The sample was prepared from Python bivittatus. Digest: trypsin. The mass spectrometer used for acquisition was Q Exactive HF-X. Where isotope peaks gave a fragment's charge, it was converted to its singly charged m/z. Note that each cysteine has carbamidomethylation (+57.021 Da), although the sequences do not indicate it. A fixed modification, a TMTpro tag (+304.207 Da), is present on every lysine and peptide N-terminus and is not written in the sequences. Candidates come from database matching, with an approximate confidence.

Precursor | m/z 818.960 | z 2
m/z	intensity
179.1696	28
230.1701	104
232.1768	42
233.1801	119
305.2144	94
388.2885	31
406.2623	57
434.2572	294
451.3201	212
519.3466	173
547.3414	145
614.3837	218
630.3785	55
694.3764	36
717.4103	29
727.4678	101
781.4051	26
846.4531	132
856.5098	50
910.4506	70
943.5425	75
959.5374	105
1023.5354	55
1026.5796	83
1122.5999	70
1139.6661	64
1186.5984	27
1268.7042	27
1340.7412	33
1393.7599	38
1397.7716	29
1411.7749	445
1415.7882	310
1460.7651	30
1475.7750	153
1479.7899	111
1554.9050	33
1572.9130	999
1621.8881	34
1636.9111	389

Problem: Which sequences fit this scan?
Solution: EIM(ox)SEIYK
Est. probability: 99%

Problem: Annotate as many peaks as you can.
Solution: intact tag (305.2144), a1 (406.2623), b1 (434.2572), y1 (451.3201), a2 (519.3466), b2 (547.3414), y2 (614.3837), b3-CH4SO (630.3785), b3 (694.3764), b4-CH4SO (717.4103), y3 (727.4678), b4 (781.4051), b5-CH4SO (846.4531), y4 (856.5098), b5 (910.4506), y5 (943.5425), b6-CH4SO (959.5374), b6 (1023.5354), y6-CH4SO (1026.5796), b7-CH4SO (1122.5999), y7-CH4SO (1139.6661), b7 (1186.5984), parent (1636.9111)

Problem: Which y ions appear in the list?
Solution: y1, y2, y3, y4 and y5.

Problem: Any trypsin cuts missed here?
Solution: Missed sites: 0.